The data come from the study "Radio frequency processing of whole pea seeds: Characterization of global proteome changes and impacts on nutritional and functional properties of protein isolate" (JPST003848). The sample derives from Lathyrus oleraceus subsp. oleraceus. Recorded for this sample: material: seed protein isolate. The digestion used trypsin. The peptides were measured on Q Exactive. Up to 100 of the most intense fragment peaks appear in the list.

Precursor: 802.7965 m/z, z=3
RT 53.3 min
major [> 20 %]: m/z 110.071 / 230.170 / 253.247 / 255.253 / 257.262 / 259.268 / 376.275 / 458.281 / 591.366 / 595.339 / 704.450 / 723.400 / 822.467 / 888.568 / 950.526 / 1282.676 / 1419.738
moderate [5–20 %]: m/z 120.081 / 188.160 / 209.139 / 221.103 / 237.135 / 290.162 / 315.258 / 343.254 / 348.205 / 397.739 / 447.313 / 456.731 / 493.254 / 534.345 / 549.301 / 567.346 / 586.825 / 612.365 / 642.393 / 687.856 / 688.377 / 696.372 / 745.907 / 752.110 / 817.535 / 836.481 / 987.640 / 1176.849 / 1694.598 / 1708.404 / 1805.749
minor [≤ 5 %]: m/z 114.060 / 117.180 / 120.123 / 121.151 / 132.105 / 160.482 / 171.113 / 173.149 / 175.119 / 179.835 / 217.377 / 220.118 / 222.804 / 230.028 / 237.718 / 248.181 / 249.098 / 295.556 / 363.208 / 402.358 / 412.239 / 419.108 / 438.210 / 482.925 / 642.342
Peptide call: [+229.1629]-LDHQVQFGQHVALLGSAK[+229.1629]
Estimated probability: 99%
Next best: none
Formula: C103[13C]8H178N28[15N]2O29 | Mass error: +3.8 ppm | Backbone bonds with an ion: 16 of 17 | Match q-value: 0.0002 | Protein: CBM20 domain-containing protein (KIW84_066600, A0A9D4WIK2) | Position in protein: 76-93 | Taxon: Pisum sativum | Neutral mass: 2405.368 Da | Stretches of unproven order: G8-Q9
Annotated peaks:
110.071  immonium H
120.081  immonium F
171.113  internal VA
209.139  internal HV-CO
230.170  intact tag
237.135  internal HV
315.258  a1
343.254  b1
376.275  y1
447.313  y2
458.281  b2
493.254  internal HQVQ
534.345  y3
549.301  b7++
567.346  a3
591.366  y4
595.339  b3
704.450  y5
723.400  b4
817.535  y6
822.467  b5
888.568  y7
950.526  b6
987.640  y8
1282.676  b9
1419.738  b10